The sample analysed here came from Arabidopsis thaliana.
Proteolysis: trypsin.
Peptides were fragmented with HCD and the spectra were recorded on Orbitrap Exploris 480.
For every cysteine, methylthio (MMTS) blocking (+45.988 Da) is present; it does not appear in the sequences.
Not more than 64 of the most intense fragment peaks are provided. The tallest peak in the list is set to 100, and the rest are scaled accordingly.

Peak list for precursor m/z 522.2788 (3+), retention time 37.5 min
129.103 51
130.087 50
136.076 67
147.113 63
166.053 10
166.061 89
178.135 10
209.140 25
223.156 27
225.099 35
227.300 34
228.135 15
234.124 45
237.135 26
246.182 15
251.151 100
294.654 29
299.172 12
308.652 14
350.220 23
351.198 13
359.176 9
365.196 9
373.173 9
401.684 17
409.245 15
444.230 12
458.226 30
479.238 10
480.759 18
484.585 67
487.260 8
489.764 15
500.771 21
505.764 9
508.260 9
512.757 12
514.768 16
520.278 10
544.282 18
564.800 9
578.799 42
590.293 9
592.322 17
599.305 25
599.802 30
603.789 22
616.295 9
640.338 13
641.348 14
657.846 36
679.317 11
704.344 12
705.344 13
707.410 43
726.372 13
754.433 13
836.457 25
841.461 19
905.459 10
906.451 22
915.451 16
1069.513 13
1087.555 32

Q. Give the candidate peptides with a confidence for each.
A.
  IHVQGGHEGIQYVK (confidence 99%)

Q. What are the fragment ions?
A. y(1)-H2O at 129.103; y(1)-NH3 at 130.087; imm. Y at 136.076; y(1) at 147.113; int. HV-CO at 209.140; a(2) at 223.156; int. VQ at 228.135; int. HV at 237.135; y(2) at 246.182; b(2) at 251.151; int. GIQ at 299.172; b(3) at 350.220; b(7) 2+ at 365.196; y(3) at 409.245; b(9) 2+ at 458.226; y(13) 3+ at 484.585; y(8) 2+ at 487.260; b(10)-H2O 2+ at 505.764; b(10) 2+ at 514.768; y(4)-NH3 at 520.278; y(10) 2+ at 544.282; b(11) 2+ at 578.799; b(6) at 592.322; y(11)-H2O 2+ at 599.305; y(11)-NH3 2+ at 599.802; y(12) 2+ at 657.846; y(6) at 707.410; y(13) 2+ at 726.372; y(7) at 836.457; b(9) at 915.451; y(10) at 1087.555